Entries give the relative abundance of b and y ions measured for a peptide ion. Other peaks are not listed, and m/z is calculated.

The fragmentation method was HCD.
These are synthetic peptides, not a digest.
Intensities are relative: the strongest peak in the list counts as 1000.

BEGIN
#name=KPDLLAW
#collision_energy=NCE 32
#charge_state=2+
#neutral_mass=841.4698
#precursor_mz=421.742
mass       INTENSITY  Ion
205.097    1000       y1
226.155    120        b2
276.134    250        y2
341.182    60         b3
454.266    260        b4
567.350    390        b5
638.387    540        b6
END

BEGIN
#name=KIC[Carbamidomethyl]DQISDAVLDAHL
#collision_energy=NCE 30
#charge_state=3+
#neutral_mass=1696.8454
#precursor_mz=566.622
mass       INTENSITY  Ion
132.102    1000       y1
269.161    180        y2
284.658    20         y5++
334.192    30         y6++
340.198    70         y3
379.697    10         b6++
402.217    30         b3
423.213    40         b7++
455.225    120        y4
480.726    30         b8++
516.245    30         b9++
517.244    20         b4
568.309    300        y5
645.302    110        b5
667.377    140        y6
738.414    50         y7
853.441    60         y8
940.473    90         y9
960.445    80         b8
1031.483   100        b9
1130.551   20         b10
END

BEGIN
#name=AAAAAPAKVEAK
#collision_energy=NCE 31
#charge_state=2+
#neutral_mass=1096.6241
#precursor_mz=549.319
mass       INTENSITY  Ion
143.081    220        b2
147.113    140        y1
214.119    390        b3
218.150    180        y2
285.156    480        b4
347.193    30         y3
356.193    220        b5
371.727    200        y7++
407.245    100        y8++
442.764    120        y9++
446.261    30         y4
478.282    370        y10++
513.801    150        y11++
574.356    20         y5
645.393    30         y6
742.446    1000       y7
813.483    320        y8
880.489    100        b10
884.520    190        y9
951.526    20         b11
955.557    140        y10
END

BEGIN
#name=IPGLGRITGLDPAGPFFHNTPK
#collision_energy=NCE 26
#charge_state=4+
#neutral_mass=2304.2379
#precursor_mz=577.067
mass       INTENSITY  Ion
147.113    50         y1
211.144    190        b2
244.166    70         y2
268.166    30         b3
298.661    20         y5++
345.213    20         y3
372.195    40         y6++
372.526    20         y10+++
381.250    20         b4
404.877    90         y11+++
433.266    30         b9++
443.219    20         y12+++
459.256    30         y4
494.256    280        y8++
522.767    300        y9++
547.322    230        b11++
558.285    20         y10++
595.848    20         b12++
596.315    110        y5
606.812    860        y11++
642.339    70         y18+++
659.878    130        b14++
664.325    110        y12++
680.034    60         y19+++
688.034    50         b20+++
699.041    630        y20+++
720.385    40         b21+++
720.867    30         y13++
731.392    1000       y21+++
743.383    70         y6
781.938    30         b16++
865.525    20         b9
890.452    50         y7
987.505    110        y8
1044.526   110        y9
1048.058   20         y20++
1093.636   30         b11
1115.563   30         y10
1212.616   30         y11
END

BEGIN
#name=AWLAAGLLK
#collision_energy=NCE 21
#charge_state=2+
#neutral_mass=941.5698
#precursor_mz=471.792
mass       INTENSITY  Ion
147.113    20         y1
258.124    770        b2
260.197    20         y2
343.234    20         y7++
371.208    130        b3
430.302    40         y4
436.274    60         y8++
442.245    30         b4
501.340    100        y5
513.282    10         b5
572.377    440        y6
685.461    1000       y7
871.540    10         y8
END

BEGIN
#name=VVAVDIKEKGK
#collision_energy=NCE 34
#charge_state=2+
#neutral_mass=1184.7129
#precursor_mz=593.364
mass       INTENSITY  Ion
147.113    100        y1
199.144    720        b2
204.134    510        y2
270.181    460        b3
332.229    170        y3
351.729    50         y6++
363.231    90         b7++
409.243    120        y7++
458.777    140        y8++
461.272    180        y4
491.800    70         b9++
494.295    460        y9++
543.830    290        y10++
589.367    300        y5
702.451    280        y6
725.456    180        b7
817.478    590        y7
854.498    270        b8
916.546    420        y8
982.593    460        b9
987.583    1000       y9
1086.652   100        y10
END

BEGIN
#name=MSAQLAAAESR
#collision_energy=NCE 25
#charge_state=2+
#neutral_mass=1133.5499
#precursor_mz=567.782
mass       INTENSITY  Ion
175.119    20         y1
219.080    180        b2
262.151    100        y2
290.117    70         b3
391.194    100        y3
418.175    230        b4
423.227    60         y8++
458.746    80         y9++
462.231    240        y4
502.262    30         y10++
531.260    170        b5
533.268    500        y5
602.297    80         b6
604.305    1000       y6
673.334    40         b7
717.389    580        y7
744.371    10         b8
845.448    200        y8
916.485    180        y9
1003.517   120        y10
END